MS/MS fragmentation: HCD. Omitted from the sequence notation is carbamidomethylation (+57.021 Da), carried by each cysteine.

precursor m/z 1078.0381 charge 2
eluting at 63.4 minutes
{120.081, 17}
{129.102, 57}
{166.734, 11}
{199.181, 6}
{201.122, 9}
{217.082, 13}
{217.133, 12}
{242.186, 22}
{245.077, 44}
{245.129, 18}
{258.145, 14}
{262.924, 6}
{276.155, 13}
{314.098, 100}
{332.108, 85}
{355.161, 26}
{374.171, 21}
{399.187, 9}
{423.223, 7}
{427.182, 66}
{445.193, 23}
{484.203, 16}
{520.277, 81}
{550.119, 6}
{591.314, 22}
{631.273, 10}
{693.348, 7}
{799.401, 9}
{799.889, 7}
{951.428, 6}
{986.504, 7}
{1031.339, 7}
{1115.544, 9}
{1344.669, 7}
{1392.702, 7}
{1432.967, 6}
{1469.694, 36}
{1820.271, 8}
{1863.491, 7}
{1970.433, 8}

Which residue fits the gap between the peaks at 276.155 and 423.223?
Subtraction gives 147.068, which matches the residue mass of phenylalanine (F) (147.068).

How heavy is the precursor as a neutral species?
2154.062 Da, which is the difference m/z − 1.00728 multiplied by 2.

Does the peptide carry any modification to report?
The answer is no.

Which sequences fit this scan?
DESIIKPEQEFFTAPFEK (secure)

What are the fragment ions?
imm F	120.081
y1-H2O	129.102
SI internal	201.122
a2	217.082
PF-CO internal	217.133
IK internal	242.186
b2	245.077
PF internal	245.129
y2-H2O	258.145
y2	276.155
b3-H2O	314.098
b3	332.108
PEQ internal	355.161
PFE internal	374.171
y3	423.223
b4-H2O	427.182
b4	445.193
PEQE internal	484.203
y4	520.277
y5	591.314
PEQEF internal	631.273
y13^2	799.401
y8	986.504
y9	1115.544
y12	1469.694

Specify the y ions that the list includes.
y2, y3, y4, y5, y8, y9, y12 and y13.

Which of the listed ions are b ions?
b2, b3 and b4.

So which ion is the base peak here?
The signal at m/z 314.098 corresponds to b3-H2O, namely the first 3 residues (DES), charge 1+ after loss of water.

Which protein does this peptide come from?
Anoctamin-6 (ANO6, Q4KMQ2), residues 171 to 188.